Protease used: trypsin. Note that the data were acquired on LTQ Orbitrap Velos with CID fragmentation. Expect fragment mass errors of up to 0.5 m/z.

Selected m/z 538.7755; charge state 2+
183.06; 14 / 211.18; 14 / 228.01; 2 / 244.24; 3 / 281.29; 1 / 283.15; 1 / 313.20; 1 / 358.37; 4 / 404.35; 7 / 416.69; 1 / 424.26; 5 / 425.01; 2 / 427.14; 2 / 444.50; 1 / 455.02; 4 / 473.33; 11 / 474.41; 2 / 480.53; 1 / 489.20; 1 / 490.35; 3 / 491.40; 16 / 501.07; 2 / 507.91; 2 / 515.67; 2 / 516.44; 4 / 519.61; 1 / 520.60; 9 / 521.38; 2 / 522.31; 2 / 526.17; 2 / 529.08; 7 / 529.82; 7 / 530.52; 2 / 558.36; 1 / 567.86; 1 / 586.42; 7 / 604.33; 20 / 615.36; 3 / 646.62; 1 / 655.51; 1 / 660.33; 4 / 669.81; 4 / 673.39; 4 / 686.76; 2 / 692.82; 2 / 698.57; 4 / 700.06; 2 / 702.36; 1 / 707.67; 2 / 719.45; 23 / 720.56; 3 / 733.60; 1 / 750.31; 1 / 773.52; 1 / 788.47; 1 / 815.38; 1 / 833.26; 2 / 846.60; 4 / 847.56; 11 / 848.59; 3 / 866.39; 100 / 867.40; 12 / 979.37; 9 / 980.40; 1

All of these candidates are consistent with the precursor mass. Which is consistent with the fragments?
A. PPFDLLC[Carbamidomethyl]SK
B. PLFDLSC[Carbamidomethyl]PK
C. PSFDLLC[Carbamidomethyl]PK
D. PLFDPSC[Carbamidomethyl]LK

B: PLFDLSC[Carbamidomethyl]PK. b and y ions matched in the spectrum: 2 for A, 14 for B, 6 for C and 8 for D.

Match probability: 99%
What each peak is: 183.06 is a2 | 211.18 is b2 | 244.24 is y2 | 358.37 is b3 | 404.35 is y3 | 473.33 is b4 | 474.41 is b4 13C | 490.35 is y8++ | 491.40 is y4 | 529.82 is parent-H2O++ | 604.33 is y5 | 673.39 is b6 | 719.45 is y6 | 720.56 is y6 13C | 866.39 is y7 | 867.40 is y7 13C | 979.37 is y8 | 980.40 is y8 13C